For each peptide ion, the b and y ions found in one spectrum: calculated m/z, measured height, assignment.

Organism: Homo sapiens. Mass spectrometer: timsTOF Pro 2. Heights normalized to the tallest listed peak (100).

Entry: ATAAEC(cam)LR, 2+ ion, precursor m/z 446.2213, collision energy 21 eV
448.234=98 "y3" | 577.276=100 "y4" | 648.313=86 "y5" | 719.350=91 "y6" | 820.398=69 "y7"

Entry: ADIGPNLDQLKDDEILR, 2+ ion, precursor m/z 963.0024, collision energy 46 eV
288.203=73 "y2" | 401.287=49 "y3" | 568.273=26 "b6" | 645.357=37 "y5" | 681.357=54 "b7" | 760.384=100 "y6" | 796.384=43 "b8" | 888.479=33 "y7"
1001.563=28 "y8" | 1244.648=10 "y10" | 1280.648=27 "b12" | 1568.828=70 "y13"

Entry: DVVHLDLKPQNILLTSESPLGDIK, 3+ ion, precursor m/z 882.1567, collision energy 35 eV
451.230=63 "b4" | 545.329=74 "y5" | 564.314=63 "b5" | 679.341=22 "b6" | 729.414=37 "y7" | 792.425=72 "b7" | 858.457=67 "y8" | 862.975=100 "y16^2"
945.489=40 "y9" | 958.528=52 "b17^2" | 1041.078=14 "y19^2" | 1046.536=43 "y10" | 1159.620=11 "y11" | 1166.150=53 "y21^2" | 1385.789=31 "y13"

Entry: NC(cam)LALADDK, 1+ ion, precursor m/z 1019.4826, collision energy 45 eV
262.140=59 "y2" | 448.204=100 "y4" | 459.202=65 "b4" | 572.286=61 "b5" | 632.325=73 "y6" | 745.409=53 "y7" | 758.350=23 "b7" | 905.440=58 "y8"

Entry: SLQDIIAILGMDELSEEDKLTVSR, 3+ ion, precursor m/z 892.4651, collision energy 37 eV
329.182=100 "b3" | 444.209=68 "b4" | 557.293=82 "b5" | 582.299=74 "y10^2" | 670.377=47 "b6" | 741.414=45 "b7" | 854.498=25 "b8" | 854.907=47 "y15^2"
911.449=77 "y16^2" | 967.991=56 "y17^2" | 1003.509=45 "y18^2" | 1024.604=27 "b10" | 1060.051=26 "y19^2" | 1116.593=50 "y20^2" | 1174.107=24 "y21^2" | 1238.136=33 "y22^2"

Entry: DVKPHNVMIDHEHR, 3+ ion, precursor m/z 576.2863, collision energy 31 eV
289.158=15 "b5^2" | 289.643=29 "y4^2" | 312.178=38 "y2" | 343.198=18 "b3" | 346.180=16 "b6^2" | 347.157=22 "y5^2" | 395.714=30 "b7^2" | 403.699=16 "y6^2"
440.250=9 "b4" | 441.220=52 "y3" | 461.234=22 "b8^2" | 469.219=20 "y7^2" | 518.753=11 "y8^2" | 575.290=10 "b10^2" | 575.775=35 "y9^2" | 577.309=29 "b5"
578.279=92 "y4" | 643.819=21 "b11^2" | 644.304=87 "y10^2" | 691.352=33 "b6" | 692.831=91 "y11^2" | 693.306=100 "y5" | 708.340=12 "b12^2" | 756.878=58 "y12^2"
776.870=24 "b13^2" | 790.421=18 "b7" | 806.390=69 "y6" | 806.412=16 "y13^2" | 921.461=16 "b8" | 937.431=70 "y7" | 1034.545=14 "b9" | 1036.499=18 "y8"
1149.572=16 "b10" | 1150.542=49 "y9" | 1287.601=7 "y10" | 1384.654=9 "y11"

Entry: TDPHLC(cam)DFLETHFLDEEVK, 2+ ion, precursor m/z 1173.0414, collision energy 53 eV
375.224=43 "y3" | 451.194=54 "b4" | 564.278=34 "b5" | 724.308=23 "b6" | 732.377=100 "y6" | 839.335=47 "b7" | 879.446=27 "y7" | 986.404=37 "b8"
1016.505=34 "y8" | 1099.488=35 "b9" | 1117.552=24 "y9" | 1246.595=28 "y10" | 1466.637=37 "b12" | 1506.747=62 "y12"

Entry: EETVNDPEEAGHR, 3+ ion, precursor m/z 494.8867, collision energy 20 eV
312.178=42 "y2" | 369.199=50 "y3" | 398.191=31 "y7^2" | 440.236=46 "y4" | 455.704=100 "y8^2" | 512.726=66 "y9^2" | 562.260=51 "y10^2" | 569.279=40 "y5"
612.784=43 "y11^2" | 677.305=40 "y12^2" | 688.278=47 "b6" | 698.322=54 "y6" | 795.374=41 "y7" | 1024.444=20 "y9"